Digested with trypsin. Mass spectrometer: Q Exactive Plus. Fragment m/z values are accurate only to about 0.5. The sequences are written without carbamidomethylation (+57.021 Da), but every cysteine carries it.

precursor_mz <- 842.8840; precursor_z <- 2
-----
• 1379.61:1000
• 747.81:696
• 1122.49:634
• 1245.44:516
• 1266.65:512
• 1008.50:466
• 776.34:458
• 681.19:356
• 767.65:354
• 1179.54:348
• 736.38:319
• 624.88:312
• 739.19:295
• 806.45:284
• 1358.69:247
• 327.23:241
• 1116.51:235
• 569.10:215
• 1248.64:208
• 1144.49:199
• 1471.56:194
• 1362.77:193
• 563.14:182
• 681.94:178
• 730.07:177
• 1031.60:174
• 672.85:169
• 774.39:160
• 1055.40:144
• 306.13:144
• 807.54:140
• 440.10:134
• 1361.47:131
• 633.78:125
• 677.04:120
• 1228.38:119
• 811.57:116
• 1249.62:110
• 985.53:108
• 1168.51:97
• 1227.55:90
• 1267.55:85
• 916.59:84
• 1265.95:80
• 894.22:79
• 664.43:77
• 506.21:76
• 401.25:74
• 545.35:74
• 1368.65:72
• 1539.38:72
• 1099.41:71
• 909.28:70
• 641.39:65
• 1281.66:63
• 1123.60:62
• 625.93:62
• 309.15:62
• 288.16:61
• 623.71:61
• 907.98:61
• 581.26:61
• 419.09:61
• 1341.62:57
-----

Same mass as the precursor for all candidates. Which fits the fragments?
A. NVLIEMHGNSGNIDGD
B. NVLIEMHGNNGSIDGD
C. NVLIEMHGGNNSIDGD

B, namely NVLIEMHGNNGSIDGD.

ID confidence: near certain
Matched peaks:
1379.61 → b13
747.81 → b14++
1122.49 → b10
1245.44 → y12
1266.65 → b12
1008.50 → b9
776.34 → b15++
1179.54 → b11
736.38 → y14++
1358.69 → y13
327.23 → b3
1116.51 → y11
569.10 → b5
1248.64 → b12-H2O
1471.56 → y14
563.14 → y6
774.39 → y8-NH3
306.13 → y3
440.10 → b4
633.78 → b12++
677.04 → y7
1228.38 → y12-NH3
985.53 → y10
1227.55 → y12-H2O
1267.55 → b12 M+1
894.22 → b8
506.21 → y5
401.25 → y4-H2O
545.35 → y6-H2O
1099.41 → y11-NH3
1123.60 → b10 M+1
309.15 → b3-H2O
288.16 → y3-H2O
419.09 → y4
1341.62 → y13-NH3